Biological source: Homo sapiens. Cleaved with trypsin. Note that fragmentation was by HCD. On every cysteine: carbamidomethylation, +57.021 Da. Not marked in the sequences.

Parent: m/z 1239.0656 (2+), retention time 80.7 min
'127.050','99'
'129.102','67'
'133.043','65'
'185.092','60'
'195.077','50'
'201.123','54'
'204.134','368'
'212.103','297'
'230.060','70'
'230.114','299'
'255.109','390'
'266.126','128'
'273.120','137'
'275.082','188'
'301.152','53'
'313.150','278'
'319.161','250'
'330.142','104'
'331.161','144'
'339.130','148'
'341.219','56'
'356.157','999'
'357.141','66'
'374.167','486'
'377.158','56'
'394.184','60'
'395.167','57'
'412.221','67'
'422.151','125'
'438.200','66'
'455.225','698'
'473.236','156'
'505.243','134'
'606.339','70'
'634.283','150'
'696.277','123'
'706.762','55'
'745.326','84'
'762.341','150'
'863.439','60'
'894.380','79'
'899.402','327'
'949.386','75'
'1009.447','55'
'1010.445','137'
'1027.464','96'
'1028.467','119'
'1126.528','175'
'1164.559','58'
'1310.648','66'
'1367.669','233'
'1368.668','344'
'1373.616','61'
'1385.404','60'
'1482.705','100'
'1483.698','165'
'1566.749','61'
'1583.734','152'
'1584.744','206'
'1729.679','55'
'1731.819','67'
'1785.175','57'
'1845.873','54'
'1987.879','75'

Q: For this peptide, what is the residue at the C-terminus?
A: K, lysine.

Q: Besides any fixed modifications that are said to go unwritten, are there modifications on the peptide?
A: Yes, the peptide bears carbamylation on the N-terminus.

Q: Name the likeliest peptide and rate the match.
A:
- [Carbamyl]-TQTVCNFTDGALVQHQEWDGK [confident]

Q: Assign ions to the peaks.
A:
m/z 129.102: y1-H2O
m/z 133.043: C(cam) immonium
m/z 201.123: int(TV)
m/z 204.134: y2
m/z 212.103: int(QT-H2O)
m/z 230.114: int(QT)
m/z 255.109: b2-H2O
m/z 266.126: int(QH)
m/z 273.120: b2
m/z 275.082: int(CN)
m/z 301.152: y3-H2O
m/z 319.161: y3
m/z 341.219: int(LVQ)
m/z 356.157: b3-H2O
m/z 357.141: b3-NH3
m/z 374.167: b3
m/z 377.158: int(HQE-H2O)
m/z 394.184: int(QHQ)
m/z 395.167: int(HQE)
m/z 422.151: int(CNF)
m/z 455.225: b4-H2O
m/z 473.236: b4
m/z 505.243: y4
m/z 634.283: y5
m/z 762.341: y6
m/z 894.380: b7
m/z 899.402: y7
m/z 1009.447: y8-H2O
m/z 1027.464: y8
m/z 1028.467: y8 isotope
m/z 1126.528: y9
m/z 1310.648: y11
m/z 1367.669: y12
m/z 1368.668: y12 isotope
m/z 1482.705: y13
m/z 1483.698: y13 isotope
m/z 1583.734: y14
m/z 1584.744: y14 isotope
m/z 1987.879: y17-NH3

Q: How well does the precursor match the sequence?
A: Expected m/z 1239.0611; deviation +3.6 ppm.

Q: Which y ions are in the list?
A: y2, y3, y4, y5, y6, y7, y8, y9, y11, y12, y13 and y14.

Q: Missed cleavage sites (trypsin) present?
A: Count: 0.